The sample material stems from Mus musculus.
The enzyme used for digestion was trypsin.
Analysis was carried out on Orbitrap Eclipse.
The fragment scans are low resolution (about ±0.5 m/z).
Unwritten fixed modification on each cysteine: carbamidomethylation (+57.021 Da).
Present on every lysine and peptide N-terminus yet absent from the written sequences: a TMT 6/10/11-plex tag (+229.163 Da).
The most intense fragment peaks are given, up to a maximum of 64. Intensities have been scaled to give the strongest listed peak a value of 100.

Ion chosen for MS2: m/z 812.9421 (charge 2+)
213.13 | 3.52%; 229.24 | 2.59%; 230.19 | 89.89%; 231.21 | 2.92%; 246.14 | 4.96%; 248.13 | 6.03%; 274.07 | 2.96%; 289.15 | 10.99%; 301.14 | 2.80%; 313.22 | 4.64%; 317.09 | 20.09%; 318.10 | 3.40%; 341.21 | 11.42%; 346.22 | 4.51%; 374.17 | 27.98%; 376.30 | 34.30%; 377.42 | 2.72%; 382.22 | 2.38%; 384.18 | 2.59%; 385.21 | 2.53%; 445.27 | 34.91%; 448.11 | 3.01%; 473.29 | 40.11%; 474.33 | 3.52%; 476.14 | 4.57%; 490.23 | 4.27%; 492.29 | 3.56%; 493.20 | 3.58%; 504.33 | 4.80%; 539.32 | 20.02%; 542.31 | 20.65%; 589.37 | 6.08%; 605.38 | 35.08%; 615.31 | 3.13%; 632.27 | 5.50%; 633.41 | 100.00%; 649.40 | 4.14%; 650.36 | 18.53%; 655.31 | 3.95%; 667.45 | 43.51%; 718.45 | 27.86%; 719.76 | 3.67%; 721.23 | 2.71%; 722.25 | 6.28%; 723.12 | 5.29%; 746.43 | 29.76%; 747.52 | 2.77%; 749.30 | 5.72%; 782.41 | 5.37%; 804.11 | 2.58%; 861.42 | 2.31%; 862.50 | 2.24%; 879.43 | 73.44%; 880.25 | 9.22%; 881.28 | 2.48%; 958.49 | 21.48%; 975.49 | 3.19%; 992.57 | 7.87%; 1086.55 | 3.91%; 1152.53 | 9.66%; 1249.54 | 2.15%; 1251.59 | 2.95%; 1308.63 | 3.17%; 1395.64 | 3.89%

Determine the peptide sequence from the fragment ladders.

Precursor record: m/z 812.9421 | charge 2+ | neutral mass 1623.870 Da.

Beginning at water plus a proton (19.018), read the y ions from the C-terminus:
y1 376.30: +357.28 = K(+229.16)
y2 539.32: +163.02 = Y
y3 667.45: +128.13 = Q
y4 782.41: +114.96 = D
y5 879.43: +97.02 = P
y6 992.57: +113.14 = L/I
y7 1152.53: +159.96 = C(+57.02)
y8 1251.59: +99.06 = V
y9 1308.63: +57.04 = G
The gap from the last y ion to the whole peptide (MH+) is 316.25, which corresponds to S with the terminal +229.16

b series, read from the N-terminus, starting from a proton (1.007):
b1 317.09: +316.08 = S with the terminal +229.16
b2 374.17: +57.08 = G
b3 473.29: +99.12 = V
b4 633.41: +160.12 = C(+57.02)
b5 746.43: +113.02 = L/I
b7 958.49: +212.06 = a gap that may be D + P, or L/I + V (this step gives no order)
b8 1086.55: +128.06 = Q
b9 1249.54: +162.99 = Y
Step from the last b ion to MH+ less water: 357.33 = K(+229.16)

Assigned peptide SGVCIPDQYK, theoretical mass 1623.870 Da. These steps cannot tell L from I.

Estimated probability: 99%
Ions assigned: a1 (289.15), b1 (317.09), a2 (346.22), b2 (374.17), y1 (376.30), y1 iso1 (377.42), a3 (445.27), b3 (473.29), b3 iso1 (474.33), y2 (539.32), a4 (605.38), b4-H2O (615.31), b4 (633.41), y3-H2O (649.40), y3-NH3 (650.36), y3 (667.45), a5 (718.45), b5 (746.43), b5 iso1 (747.52), y4 (782.41), prec-H2O++ (804.11), y5-H2O (861.42), y5 (879.43), y5 iso1 (880.25), b7 (958.49), y6-NH3 (975.49), y6 (992.57), b8 (1086.55), y7 (1152.53), b9 (1249.54), y8 (1251.59), y9 (1308.63)